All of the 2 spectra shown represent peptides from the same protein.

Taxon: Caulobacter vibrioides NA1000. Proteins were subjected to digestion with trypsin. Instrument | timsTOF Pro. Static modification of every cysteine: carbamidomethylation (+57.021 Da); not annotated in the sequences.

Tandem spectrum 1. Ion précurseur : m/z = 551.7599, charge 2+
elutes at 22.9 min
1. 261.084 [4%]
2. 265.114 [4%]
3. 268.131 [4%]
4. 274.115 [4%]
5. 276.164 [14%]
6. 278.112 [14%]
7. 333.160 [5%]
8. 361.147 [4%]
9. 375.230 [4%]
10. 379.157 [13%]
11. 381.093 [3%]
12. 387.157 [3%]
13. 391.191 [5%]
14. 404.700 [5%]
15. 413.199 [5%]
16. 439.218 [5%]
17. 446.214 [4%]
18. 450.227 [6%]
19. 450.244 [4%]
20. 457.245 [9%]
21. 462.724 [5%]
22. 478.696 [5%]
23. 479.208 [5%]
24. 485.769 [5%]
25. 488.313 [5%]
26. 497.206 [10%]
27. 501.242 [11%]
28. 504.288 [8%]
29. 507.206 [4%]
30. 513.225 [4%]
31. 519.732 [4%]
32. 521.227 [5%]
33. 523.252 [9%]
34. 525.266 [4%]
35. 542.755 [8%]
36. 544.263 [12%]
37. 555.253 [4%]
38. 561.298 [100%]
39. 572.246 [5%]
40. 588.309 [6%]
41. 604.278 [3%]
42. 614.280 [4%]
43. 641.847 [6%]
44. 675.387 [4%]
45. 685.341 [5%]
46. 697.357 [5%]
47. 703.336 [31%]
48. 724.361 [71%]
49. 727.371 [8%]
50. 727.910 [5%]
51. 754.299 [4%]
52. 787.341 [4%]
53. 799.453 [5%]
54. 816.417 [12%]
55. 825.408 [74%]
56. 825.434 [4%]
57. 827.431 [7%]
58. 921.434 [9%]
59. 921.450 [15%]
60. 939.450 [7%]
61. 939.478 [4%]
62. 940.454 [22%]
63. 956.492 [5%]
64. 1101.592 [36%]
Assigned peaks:
m/z 276.164: y2
m/z 391.191: y3
m/z 561.298: y5
m/z 724.361: y6
m/z 825.408: y7
m/z 939.450: y8
m/z 278.112: b2
m/z 379.157: b3
m/z 261.084: b2-NH3
m/z 361.147: b3-H2O
m/z 542.755: precursor-H2O 2+
Proposed peptide: YNTYGLDTR
Certainty: 0.99

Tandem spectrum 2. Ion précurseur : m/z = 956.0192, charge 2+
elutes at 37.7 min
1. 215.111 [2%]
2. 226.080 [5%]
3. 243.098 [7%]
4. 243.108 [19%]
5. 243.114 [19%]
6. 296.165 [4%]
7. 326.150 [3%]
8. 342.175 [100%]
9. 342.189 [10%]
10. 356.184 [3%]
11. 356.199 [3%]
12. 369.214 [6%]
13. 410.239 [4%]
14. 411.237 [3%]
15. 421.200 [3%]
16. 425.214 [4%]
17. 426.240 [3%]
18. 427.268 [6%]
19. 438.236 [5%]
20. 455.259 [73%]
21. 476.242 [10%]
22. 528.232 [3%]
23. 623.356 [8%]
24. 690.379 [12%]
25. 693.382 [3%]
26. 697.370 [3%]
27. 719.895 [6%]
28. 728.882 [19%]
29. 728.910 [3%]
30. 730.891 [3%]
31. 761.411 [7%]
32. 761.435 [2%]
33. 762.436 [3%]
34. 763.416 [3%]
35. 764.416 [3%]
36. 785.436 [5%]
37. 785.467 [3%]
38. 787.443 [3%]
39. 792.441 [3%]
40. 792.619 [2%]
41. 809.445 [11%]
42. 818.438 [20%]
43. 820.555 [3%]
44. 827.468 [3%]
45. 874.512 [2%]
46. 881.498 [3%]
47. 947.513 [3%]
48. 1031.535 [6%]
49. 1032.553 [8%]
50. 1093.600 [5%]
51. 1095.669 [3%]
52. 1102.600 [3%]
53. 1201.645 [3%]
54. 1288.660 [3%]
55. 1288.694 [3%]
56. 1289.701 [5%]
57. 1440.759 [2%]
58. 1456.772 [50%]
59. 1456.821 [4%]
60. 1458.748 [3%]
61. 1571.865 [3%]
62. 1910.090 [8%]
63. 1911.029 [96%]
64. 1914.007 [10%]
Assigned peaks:
m/z 476.242: y5
m/z 690.379: y7
m/z 761.411: y8
m/z 818.438: y9
m/z 1031.535: y12
m/z 1102.600: y13
m/z 1201.645: y14
m/z 1288.694: y15
m/z 1456.772: y17
m/z 728.882: y17 2+
m/z 785.436: y18 2+
m/z 243.108: b2
m/z 342.175: b3
m/z 455.259: b4
m/z 623.356: b6
m/z 809.445: b8
m/z 1093.600: b12
m/z 719.895: y17-H2O 2+
m/z 226.080: b2-NH3
m/z 438.236: b4-NH3
m/z 792.441: b8-NH3
m/z 215.111: a2
m/z 947.513: precursor-NH3 2+
m/z 1911.029: precursor
m/z 369.214: internal IPAS
Proposed peptide: NQVIPASVAGGVGATLTNGGK
Certainty: 0.99

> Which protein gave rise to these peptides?
TonB-dependent receptor (CCNA_00138, A0A0H3C625).

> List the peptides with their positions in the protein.
YNTYGLDTR (356-364), NQVIPASVAGGVGATLTNGGK (542-562).

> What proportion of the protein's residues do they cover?
The covered part amounts to 30 of 730 residues (4%).